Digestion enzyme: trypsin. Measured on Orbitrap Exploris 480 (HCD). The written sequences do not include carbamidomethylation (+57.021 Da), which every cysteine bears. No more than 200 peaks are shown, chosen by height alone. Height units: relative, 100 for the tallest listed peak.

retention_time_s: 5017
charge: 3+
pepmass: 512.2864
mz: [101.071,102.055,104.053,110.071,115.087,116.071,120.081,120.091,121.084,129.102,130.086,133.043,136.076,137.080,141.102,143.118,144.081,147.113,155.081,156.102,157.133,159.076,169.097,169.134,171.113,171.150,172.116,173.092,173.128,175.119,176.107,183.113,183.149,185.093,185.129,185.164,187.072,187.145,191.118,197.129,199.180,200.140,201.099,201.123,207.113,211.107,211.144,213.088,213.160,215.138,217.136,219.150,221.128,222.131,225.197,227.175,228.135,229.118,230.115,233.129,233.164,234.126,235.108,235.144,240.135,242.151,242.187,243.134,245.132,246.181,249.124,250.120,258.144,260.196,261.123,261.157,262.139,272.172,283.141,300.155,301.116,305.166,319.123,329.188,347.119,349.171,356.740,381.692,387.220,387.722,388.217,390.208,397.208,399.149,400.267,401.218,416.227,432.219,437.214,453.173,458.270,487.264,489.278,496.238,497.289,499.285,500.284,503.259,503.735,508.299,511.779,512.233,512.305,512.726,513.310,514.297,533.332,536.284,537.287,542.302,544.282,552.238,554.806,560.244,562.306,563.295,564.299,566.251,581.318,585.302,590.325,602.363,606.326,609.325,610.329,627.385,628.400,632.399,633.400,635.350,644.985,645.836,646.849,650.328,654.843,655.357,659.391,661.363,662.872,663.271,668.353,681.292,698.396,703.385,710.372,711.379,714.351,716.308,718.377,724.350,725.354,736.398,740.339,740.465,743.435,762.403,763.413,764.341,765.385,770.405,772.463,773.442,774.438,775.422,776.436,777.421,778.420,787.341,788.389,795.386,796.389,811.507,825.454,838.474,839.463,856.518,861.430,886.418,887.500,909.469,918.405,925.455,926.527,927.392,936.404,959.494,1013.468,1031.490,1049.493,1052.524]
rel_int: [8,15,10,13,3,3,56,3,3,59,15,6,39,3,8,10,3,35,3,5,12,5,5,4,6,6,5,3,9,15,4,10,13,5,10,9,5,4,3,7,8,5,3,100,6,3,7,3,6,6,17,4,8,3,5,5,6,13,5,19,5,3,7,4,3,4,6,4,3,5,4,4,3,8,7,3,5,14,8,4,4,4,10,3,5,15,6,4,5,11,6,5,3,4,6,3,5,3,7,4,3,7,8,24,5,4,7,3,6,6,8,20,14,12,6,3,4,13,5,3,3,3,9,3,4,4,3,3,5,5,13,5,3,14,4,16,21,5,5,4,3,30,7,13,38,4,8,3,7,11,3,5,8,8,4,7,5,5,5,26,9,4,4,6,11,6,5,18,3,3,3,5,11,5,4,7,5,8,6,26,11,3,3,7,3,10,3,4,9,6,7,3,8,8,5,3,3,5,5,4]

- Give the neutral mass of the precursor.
  Result 1533.837 Da; calc: (m/z − 1.00728) × 3.

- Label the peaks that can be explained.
  147.113 [y1]; 262.139 [y2]; 349.171 [y3]; 496.238 [y4]; 609.325 [y5]; 305.166 [y5++]; 724.350 [y6]; 795.386 [y7]; 1052.524 [y10]; 711.379 [y13++]; 242.187 [b2]; 627.385 [b6]; 740.465 [b7]; 811.507 [b8]; 926.527 [b9]; 129.102 [y1-H2O]; 130.086 [y1-NH3]; 233.164 [b4-H2O++]; 240.135 [int ISG-H2O]; 242.151 [int GLA]; 258.144 [int ISG]; 300.155 [int LAD]; 101.071 [Q immonium]; 120.081 [F immonium]; 121.084 [F immonium isotope]; 610.329 [y5 isotope]; 725.354 [y6 isotope]; 796.389 [y7 isotope]

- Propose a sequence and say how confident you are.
  LKQISGLADLFSDK
Match confidence: secure, 99%
Also possible: n/a

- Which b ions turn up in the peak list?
  b2, b6, b7, b8 and b9.

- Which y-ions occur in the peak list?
  y1, y2, y3, y4, y5, y6, y7, y10 and y13.

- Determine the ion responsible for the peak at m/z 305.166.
  The signal at m/z 305.166 is annotated y5++: the last 5 residues (LFSDK), charge 2+.

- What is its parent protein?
  Chromosome partitioning protein ParB (DW712_21020, A0A139L3P4, Bacteroides intestinalis), residues 149 to 162.